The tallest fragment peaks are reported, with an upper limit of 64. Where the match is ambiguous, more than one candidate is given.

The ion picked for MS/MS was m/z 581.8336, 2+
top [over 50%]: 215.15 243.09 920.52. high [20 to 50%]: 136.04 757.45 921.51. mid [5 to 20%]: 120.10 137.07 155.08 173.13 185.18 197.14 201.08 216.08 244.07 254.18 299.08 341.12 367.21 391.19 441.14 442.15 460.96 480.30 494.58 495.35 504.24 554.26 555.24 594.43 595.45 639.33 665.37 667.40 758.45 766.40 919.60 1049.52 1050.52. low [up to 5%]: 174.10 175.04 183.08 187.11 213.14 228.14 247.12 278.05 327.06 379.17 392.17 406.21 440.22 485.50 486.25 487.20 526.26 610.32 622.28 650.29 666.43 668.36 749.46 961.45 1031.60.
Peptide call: LEYYNLLVK(+8) - confident
Mods: a heavy SILAC label on K9; Theoretical neutral mass: 1161.6525 Da; Intensity explained: 63%; Neutral mass: 1161.653 Da; Order taken from the database: none
Peak assignments: 155.08 y1, 254.18 y2, 367.21 y3, 480.30 y4, 594.43 y5, 757.45 y6, 379.17 y6²⁺, 920.52 y7, 1049.52 y8, 243.09 b2, 406.21 b3, 1031.60 y8-H2O, 665.37 b5-H2O, 215.15 a2, 136.04 imm(Y), 595.45 y5 isotope, 758.45 y6 isotope, 921.51 y7 isotope, 1050.52 y8 isotope

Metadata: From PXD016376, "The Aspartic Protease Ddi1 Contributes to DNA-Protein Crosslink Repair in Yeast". The sample was taken from Saccharomyces cerevisiae. The study asks whether the conserved aspartic protease Ddi1 helps repair DNA-protein crosslinks in budding yeast. Chromatin from yeast lacking WSS1 and DDI1, complemented with either wild-type DDI1 or the protease-dead ddi1-D220A and treated with hydroxyurea, was compared by SILAC proteomics. The sample: material: chromatin fraction. Proteins were subjected to digestion with trypsin. Fragmentation was carried out by HCD, with Orbitrap Fusion as the instrument. Low-resolution MS/MS; allow 0.5 m/z on fragment masses.